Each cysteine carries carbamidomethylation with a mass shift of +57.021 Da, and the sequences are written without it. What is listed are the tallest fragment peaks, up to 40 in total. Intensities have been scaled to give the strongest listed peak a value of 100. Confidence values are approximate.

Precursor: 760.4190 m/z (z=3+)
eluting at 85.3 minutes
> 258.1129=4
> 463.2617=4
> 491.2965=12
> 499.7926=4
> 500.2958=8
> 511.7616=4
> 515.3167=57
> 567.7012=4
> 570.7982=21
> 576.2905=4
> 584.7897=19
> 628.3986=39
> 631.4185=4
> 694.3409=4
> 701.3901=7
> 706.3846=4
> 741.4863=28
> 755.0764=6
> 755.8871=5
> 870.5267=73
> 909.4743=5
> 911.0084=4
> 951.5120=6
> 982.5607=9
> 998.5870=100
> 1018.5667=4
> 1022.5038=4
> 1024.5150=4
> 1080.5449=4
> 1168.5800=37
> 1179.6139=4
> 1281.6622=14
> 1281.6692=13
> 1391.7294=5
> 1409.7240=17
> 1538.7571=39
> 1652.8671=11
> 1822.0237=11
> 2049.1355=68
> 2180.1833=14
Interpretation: VMDIPHITNFIQELLPAVTK
Probability correct: 0.90
Chemical formula: C105H171N25O29S
Monoisotopic mass: 2278.2395 Da
Error: -1.9 ppm
Intensity explained: 76%
Cleavages seen: 9 of 19
Organism: Flavobacterium johnsoniae
Peak labels:
  499.7926 y(9)(2+)
  515.3167 y(5)
  576.2905 b(10)-NH3(2+)
  584.7897 b(10)(2+)
  628.3986 y(6)
  741.4863 y(7)
  870.5267 y(8)
  911.0084 y(16)(2+)
  998.5870 y(9)
  1168.5800 b(10)
  1281.6692 b(11)
  1391.7294 b(12)-H2O
  1409.7240 b(12)
  1538.7571 b(13)
  2049.1355 y(18)
  2180.1833 y(19)

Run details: Organism(s): Flavobacterium johnsoniae. Experimental condition: medium: CYE medium. The proteins were cleaved with trypsin. The peptides were measured on timsTOF Pro.